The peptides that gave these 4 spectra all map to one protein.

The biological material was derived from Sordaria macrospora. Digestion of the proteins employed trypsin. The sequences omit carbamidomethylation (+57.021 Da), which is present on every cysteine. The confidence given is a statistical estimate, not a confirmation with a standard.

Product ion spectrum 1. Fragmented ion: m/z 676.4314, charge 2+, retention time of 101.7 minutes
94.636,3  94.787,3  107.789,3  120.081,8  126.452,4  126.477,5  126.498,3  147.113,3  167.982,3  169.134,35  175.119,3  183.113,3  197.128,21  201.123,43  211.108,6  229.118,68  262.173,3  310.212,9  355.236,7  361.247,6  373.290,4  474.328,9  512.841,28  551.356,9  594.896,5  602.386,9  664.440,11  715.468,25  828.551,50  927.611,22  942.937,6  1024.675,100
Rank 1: EVVPVLLQLLTK
Match confidence: very strong
Ions assigned: 147.11 [y1]; 169.13 [internal VP-CO]; 197.13 [internal VP]; 201.12 [a2]; 211.11 [b2-H2O]; 229.12 [b2]; 310.21 [internal PVL]; 355.24 [internal LLQ]; 361.25 [y3]; 474.33 [y4]; 512.84 [y9++]; 551.36 [internal PVLLQ]; 602.39 [y5]; 664.44 [internal PVLLQL]; 715.47 [y6]; 828.55 [y7]; 1024.68 [y9]

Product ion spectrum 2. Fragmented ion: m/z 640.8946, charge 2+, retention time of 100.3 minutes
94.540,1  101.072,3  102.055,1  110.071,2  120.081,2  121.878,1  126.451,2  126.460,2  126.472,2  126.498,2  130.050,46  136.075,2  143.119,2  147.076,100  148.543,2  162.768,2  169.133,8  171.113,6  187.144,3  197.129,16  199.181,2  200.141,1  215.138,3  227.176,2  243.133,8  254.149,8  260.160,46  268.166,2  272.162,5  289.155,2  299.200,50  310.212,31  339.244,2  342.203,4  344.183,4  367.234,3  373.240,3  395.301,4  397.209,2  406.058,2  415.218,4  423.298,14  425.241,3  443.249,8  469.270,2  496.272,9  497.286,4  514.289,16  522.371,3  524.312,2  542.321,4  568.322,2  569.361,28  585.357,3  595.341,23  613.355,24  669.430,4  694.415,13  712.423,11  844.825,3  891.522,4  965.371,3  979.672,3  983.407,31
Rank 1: VATLEVVPVLLQ
Match confidence: very strong
Ions assigned: 101.07 [imm(Q)]; 102.06 [imm(E)]; 130.05 [y1-NH3]; 143.12 [a2]; 147.08 [y1]; 169.13 [internal VP-CO]; 171.11 [b2]; 187.14 [internal TL-CO]; 197.13 [internal VP]; 199.18 [internal LL-CO]; 215.14 [internal TL]; 227.18 [internal LL]; 243.13 [y2-NH3]; 254.15 [b3-H2O]; 260.16 [y2]; 272.16 [b3]; 310.21 [internal PVL]; 342.20 [internal LEV]; 344.18 [internal TLE]; 367.23 [b4-H2O]; 373.24 [y3]; 415.22 [internal ATLE]; 423.30 [internal PVLL]; 425.24 [internal EVVP]; 443.25 [internal TLEV]; 496.27 [b5-H2O]; 514.29 [b5]; 569.36 [y5]; 585.36 [a6]; 595.34 [b6-H2O]; 613.36 [b6]; 694.42 [b7-H2O]; 712.42 [b7]

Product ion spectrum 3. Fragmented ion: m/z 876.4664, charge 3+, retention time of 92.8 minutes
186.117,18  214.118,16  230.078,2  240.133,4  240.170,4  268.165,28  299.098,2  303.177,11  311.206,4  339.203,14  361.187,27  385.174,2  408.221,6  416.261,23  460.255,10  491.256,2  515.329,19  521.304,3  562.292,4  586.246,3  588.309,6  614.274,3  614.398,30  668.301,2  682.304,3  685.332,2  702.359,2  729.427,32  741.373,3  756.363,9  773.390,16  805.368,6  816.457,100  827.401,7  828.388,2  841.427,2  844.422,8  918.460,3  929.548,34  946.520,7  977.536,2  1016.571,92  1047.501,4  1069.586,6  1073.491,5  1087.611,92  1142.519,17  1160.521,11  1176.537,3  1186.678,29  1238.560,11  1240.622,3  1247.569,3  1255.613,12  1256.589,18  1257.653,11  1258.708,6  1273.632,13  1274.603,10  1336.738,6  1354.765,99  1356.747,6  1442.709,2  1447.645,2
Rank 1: NVFVQNAANDSLPAVASLSDVVLQR
Match confidence: very strong
Ions assigned: 214.12 [b2]; 230.08 [internal ND]; 268.17 [internal PAV]; 303.18 [y2]; 339.20 [internal PAVA]; 361.19 [b3]; 416.26 [y3]; 460.26 [b4]; 515.33 [y4]; 588.31 [b5]; 614.40 [y5]; 685.33 [b6-NH3]; 702.36 [b6]; 729.43 [y6]; 756.36 [b7-NH3]; 773.39 [b7]; 816.46 [y7]; 827.40 [b8-NH3]; 844.42 [b8]; 929.55 [y8]; 1016.57 [y9]; 1073.49 [b10]; 1087.61 [y10]; 1142.52 [b11-H2O]; 1160.52 [b11]; 1186.68 [y11]; 1255.61 [b12-H2O]; 1256.59 [b12-NH3]; 1354.77 [y13]

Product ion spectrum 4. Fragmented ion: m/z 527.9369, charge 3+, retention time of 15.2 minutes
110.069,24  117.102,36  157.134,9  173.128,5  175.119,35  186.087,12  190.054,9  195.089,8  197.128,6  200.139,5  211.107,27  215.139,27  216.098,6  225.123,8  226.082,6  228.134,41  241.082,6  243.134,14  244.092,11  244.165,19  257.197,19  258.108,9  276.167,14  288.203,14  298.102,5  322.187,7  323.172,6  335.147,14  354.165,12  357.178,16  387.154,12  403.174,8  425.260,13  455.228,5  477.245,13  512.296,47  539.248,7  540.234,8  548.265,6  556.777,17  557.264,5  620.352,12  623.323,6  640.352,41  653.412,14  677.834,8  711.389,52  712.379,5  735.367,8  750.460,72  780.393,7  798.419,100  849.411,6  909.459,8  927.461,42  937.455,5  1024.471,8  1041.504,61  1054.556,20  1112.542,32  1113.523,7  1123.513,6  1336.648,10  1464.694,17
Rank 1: VQELANESAQSHIR
Match confidence: very strong
Ions assigned: 110.07 [imm(H)]; 175.12 [y1]; 186.09 [internal AN]; 200.14 [a2]; 211.11 [b2-NH3]; 215.14 [internal EL-CO]; 216.10 [internal QS]; 225.12 [internal EL-H2O]; 226.08 [internal NE-H2O]; 228.13 [b2]; 243.13 [internal EL]; 244.09 [internal NE]; 258.11 [internal QE]; 288.20 [y2]; 357.18 [b3]; 425.26 [y3]; 455.23 [y8-H2O++]; 512.30 [y4]; 548.27 [y10-NH3++]; 556.78 [y10++]; 623.32 [y5-NH3]; 640.35 [y5]; 677.83 [y12++]; 711.39 [y6]; 798.42 [y7]; 909.46 [y8-H2O]; 927.46 [y8]; 1024.47 [y9-NH3]; 1041.50 [y9]; 1112.54 [y10]; 1336.65 [y12-H2O]

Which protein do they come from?
Importin-95 (SMACR_05454, A0A8S8ZI08).

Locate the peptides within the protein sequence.
VQELANESAQSHIR (45-58), VATLEVVPVLLQ (322-333), EVVPVLLQLLTK (326-337), NVFVQNAANDSLPAVASLSDVVLQR (530-554).

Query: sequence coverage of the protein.
Covered residues: 55/876 (6%).